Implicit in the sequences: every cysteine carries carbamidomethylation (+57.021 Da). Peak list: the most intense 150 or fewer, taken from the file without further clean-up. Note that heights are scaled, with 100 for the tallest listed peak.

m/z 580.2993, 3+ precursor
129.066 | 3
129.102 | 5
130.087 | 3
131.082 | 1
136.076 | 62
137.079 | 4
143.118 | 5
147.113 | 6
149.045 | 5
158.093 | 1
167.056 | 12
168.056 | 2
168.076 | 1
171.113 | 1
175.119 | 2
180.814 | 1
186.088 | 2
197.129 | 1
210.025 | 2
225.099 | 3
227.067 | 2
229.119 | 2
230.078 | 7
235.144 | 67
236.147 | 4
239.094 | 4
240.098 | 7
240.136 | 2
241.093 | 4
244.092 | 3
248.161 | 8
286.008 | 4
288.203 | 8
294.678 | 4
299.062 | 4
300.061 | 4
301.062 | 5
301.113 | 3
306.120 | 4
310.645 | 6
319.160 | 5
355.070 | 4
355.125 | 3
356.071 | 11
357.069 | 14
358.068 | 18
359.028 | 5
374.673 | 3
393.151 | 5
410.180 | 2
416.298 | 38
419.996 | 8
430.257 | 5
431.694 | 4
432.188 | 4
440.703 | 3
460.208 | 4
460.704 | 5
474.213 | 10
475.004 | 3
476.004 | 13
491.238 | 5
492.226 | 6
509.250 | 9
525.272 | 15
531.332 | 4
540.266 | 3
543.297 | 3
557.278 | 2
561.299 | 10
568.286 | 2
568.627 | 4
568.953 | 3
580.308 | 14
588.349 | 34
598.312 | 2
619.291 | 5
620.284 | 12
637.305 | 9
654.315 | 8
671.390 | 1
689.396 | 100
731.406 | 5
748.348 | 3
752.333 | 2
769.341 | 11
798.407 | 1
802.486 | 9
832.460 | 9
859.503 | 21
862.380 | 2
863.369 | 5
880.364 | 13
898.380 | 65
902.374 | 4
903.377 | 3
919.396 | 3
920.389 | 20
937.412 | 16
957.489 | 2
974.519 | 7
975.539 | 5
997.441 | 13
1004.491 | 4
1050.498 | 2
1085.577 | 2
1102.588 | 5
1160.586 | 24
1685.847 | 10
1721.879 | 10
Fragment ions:
- y_1, 147.113
- y_3, 416.298
- y_4, 531.332
- y_5, 588.349
- y_5++, 294.678
- y_6, 689.396
- y_7, 802.486
- y_8, 859.503
- y_8++, 430.257
- y_9, 974.519
- y_10, 1102.588
- b_2, 186.088
- b_4, 410.180
- b_5, 509.250
- b_6, 637.305
- b_6++, 319.160
- b_8++, 440.703
- b_9, 937.412
- b_10, 1050.498
- y_1-H2O, 129.102
- y_1-NH3, 130.087
- y_6-H2O, 671.390
- y_9-NH3, 957.489
- y_10-NH3, 1085.577
- b_2-H2O, 168.076
- b_3-NH3, 306.120
- b_4-NH3, 393.151
- b_5-H2O, 491.238
- b_5-NH3, 492.226
- b_6-H2O, 619.291
- b_6-NH3, 620.284
- b_6-NH3++, 310.645
- b_7-NH3, 748.348
- b_7-NH3++, 374.673
- b_8-H2O, 862.380
- b_8-NH3, 863.369
- b_8-H2O++, 431.694
- b_8-NH3++, 432.188
- b_9-H2O, 919.396
- b_9-NH3, 920.389
- b_9-H2O++, 460.208
- b_9-NH3++, 460.704
- a_2, 158.093
- internal-GL-CO, 143.118
- internal-GL, 171.113
- internal-HS, 225.099
- internal-DL, 229.119
- internal-QD, 244.092
- internal-QDG, 301.113
ID: QGHSVQQDGLTGDLRK (99%)
Intensity explained: 42% | Backbone bonds with an ion: 12 of 15 | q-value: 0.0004 | Observed mass: 1737.876 Da | Residues the ladder does not order: Q1-G2, H3-S4, L14-R15

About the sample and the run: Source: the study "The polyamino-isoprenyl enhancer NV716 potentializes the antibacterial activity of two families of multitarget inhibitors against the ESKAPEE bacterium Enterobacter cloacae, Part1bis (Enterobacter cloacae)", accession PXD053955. The biological material was derived from Enterobacter cloacae. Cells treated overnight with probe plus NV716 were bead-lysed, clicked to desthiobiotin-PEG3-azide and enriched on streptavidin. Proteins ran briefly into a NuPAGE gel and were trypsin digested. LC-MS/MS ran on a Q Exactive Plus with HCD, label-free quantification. For digestion, trypsin was used. The data come from Q Exactive Plus. Peaks come from MaxQuant's processed lists, in which most multiply charged fragments are given as 1+.